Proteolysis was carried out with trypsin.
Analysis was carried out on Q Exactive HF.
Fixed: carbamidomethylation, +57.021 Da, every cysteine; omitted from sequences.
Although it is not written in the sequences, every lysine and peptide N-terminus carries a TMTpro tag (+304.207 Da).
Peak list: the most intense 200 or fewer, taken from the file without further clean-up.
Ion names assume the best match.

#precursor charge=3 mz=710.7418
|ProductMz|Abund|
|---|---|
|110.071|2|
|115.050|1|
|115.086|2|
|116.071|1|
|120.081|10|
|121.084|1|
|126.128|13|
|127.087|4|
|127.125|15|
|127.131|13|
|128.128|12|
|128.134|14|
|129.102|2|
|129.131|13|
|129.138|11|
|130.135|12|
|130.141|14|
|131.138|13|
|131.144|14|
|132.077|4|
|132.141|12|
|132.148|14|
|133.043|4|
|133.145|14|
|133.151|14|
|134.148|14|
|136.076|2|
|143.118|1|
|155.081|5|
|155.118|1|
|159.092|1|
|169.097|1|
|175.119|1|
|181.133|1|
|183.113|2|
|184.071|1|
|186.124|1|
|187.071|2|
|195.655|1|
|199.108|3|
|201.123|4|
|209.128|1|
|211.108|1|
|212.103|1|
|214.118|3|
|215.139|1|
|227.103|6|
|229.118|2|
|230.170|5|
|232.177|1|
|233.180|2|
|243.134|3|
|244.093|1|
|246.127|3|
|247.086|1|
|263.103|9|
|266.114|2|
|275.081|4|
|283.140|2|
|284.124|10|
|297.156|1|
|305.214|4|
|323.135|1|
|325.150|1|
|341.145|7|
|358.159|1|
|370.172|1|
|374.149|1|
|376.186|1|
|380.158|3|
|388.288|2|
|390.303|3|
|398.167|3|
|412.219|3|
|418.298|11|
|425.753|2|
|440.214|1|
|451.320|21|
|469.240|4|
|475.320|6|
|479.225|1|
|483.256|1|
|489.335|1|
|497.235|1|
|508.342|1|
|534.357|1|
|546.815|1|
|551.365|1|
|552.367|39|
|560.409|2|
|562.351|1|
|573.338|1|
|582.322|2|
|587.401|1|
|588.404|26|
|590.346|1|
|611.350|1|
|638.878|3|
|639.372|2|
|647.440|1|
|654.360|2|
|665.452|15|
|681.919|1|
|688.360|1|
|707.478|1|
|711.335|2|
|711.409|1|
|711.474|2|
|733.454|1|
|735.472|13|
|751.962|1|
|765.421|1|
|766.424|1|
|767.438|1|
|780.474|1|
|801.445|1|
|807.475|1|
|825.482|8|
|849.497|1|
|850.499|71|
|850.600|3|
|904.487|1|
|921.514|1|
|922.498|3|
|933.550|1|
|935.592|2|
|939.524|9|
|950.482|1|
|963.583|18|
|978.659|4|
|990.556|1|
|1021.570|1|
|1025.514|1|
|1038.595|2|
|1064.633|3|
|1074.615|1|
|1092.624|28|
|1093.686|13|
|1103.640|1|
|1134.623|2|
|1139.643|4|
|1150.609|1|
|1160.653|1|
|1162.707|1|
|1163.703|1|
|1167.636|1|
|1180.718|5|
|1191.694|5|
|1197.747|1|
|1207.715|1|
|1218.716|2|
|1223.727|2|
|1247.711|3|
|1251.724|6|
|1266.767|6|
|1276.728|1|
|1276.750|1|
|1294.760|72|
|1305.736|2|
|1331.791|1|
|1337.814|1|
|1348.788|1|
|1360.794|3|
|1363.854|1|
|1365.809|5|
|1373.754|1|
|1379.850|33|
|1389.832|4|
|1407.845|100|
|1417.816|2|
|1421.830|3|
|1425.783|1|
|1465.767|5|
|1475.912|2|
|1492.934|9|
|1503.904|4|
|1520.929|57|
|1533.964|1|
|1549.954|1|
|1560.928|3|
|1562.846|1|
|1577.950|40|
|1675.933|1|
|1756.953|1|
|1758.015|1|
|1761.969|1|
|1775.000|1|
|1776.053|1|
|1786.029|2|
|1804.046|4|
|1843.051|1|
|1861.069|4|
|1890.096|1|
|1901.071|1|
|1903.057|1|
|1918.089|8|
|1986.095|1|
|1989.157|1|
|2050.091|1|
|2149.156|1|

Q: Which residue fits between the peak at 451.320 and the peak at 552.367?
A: The residue matching the gap of 101.047 is threonine (T), residue mass 101.048.

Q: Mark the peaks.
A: 451.320 y(1)+, 552.367 y(2)+, 665.452 y(3)+, 825.482 y(4)+, 939.524 y(5)+, 1038.595 y(6)+, 1167.636 y(7)+, 418.298 b(1)+, 475.320 b(2)+, 588.404 b(3)+, 735.472 b(4)+, 850.499 b(5)+, 963.583 b(6)+, 1092.624 b(7)+, 1191.694 b(8)+, 1305.736 b(9)+, 1465.767 b(10)+, 534.357 y(2)-H2O+, 647.440 y(3)-H2O+, 807.475 y(4)-H2O+, 921.514 y(5)-H2O+, 922.498 y(5)-NH3+, 1021.570 y(6)-NH3+, 1150.609 y(7)-NH3+, 1074.615 b(7)-H2O+, 390.303 a(1)+, 560.409 a(3)+, 707.478 a(4)+, 935.592 a(6)+, 1064.633 a(7)+, 1163.703 a(8)+, 358.159 internal-DLE, 374.149 internal-VNC, 376.186 internal-LFD, 120.081 imm F, 133.043 imm C(cam), 305.214 intact tag, 126.128 reporter, 127.125 reporter, 127.131 reporter, 128.128 reporter, 128.134 reporter, 129.131 reporter, 129.138 reporter, 130.135 reporter, 130.141 reporter, 131.138 reporter, 131.144 reporter, 132.141 reporter, 132.148 reporter, 133.145 reporter, 133.151 reporter, 134.148 reporter, 121.084 imm F M+1

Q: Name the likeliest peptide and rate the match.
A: IGLFDLEVNCLTK - 99%

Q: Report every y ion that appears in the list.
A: y1, y2, y3, y4, y5, y6 and y7.

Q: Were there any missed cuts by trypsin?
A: Missed cleavages: none.

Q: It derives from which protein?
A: Phospholipid-transporting ATPase (Atp9a, A0A8I6GI47), residues 351 to 363; the same sequence is also encoded elsewhere (other genes: 1).